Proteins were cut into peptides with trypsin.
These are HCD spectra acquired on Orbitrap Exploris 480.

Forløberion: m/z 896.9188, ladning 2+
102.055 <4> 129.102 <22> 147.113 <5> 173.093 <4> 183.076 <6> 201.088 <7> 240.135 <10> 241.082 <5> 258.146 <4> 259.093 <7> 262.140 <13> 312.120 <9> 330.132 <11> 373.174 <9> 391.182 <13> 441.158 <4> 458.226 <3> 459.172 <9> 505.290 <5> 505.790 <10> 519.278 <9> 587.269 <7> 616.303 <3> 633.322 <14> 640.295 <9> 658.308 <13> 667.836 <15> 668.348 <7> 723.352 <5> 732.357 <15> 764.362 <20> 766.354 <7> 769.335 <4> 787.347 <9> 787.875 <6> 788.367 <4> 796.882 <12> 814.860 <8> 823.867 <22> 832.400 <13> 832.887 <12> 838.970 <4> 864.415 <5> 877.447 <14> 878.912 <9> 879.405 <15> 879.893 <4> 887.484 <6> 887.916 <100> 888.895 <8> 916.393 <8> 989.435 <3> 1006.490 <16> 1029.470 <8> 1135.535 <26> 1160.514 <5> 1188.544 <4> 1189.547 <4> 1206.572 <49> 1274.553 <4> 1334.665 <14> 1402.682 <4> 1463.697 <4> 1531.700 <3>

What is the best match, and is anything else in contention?
EAEEKAEEIMNKEDK (confidence 99%)

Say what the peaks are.
y1 (147.113), y2 (262.140), y3 (391.182), y4 (519.278), y5 (633.322), y6 (764.362), y7 (877.447), y8 (1006.490), y9 (1135.535), y10 (1206.572), y11 (1334.665), y11²⁺ (667.836), y12 (1463.697), y12²⁺ (732.357), y13²⁺ (796.882), y14²⁺ (832.400), b2 (201.088), b3 (330.132), b4 (459.172), b5 (587.269), b6 (658.308), b7 (787.347), b8 (916.393), b9 (1029.470), b10 (1160.514), b11 (1274.553), b13 (1531.700), b13²⁺ (766.354), b14²⁺ (823.867), y1-H2O (129.102), y3-H2O (373.174), y10-NH3 (1189.547), y12-H2O²⁺ (723.352), y13-H2O²⁺ (787.875), y13-NH3²⁺ (788.367), b2-H2O (183.076), b3-H2O (312.120), b4-H2O (441.158), b6-H2O (640.295), b7-H2O (769.335), b14-H2O²⁺ (814.860), a1 (102.055), a2 (173.093), precursor-H2O²⁺ (887.916), EK-H2O internal (240.135), EE-H2O internal (241.082), EK internal (258.146), EE internal (259.093), AEEK internal (458.226)

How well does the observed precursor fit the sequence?
The calculated m/z is 896.9171, so the error is +1.9 ppm.

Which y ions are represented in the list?
y1, y2, y3, y4, y5, y6, y7, y8, y9, y10, y11, y12, y13 and y14.

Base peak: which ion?
m/z 887.916 is identified as precursor-H2O²⁺, representing the whole peptide after loss of water.